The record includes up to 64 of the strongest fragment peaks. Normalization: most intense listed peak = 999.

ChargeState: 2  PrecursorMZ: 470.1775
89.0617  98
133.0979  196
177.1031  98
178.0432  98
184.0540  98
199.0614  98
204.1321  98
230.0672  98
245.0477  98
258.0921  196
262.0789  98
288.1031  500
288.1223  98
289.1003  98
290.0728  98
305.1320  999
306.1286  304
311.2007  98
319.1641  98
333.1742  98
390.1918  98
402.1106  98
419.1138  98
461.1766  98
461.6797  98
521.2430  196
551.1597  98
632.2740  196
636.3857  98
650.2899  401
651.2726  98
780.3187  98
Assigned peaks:
204.1321: y2
262.0789: a2
290.0728: b2
333.1742: y3
390.1918: y4
419.1138: b3
461.1766: prec-H2O++
461.6797: prec-NH3++
521.2430: y5
632.2740: y6-H2O
650.2899: y6
Hits:
#1 C(cam)EEMGEGK (prob. 0.99)
Modifications: carbamidomethylation on C1
Backbone bonds with an ion: 5 of 7
Taxon: Helicobacter pylori
Order not shown by the fragments: C1-E2, G7-K8

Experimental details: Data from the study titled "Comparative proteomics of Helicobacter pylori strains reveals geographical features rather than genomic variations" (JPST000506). Sample details: organism: Helicobacter pylori. The peptides come from proteins digested with trypsin.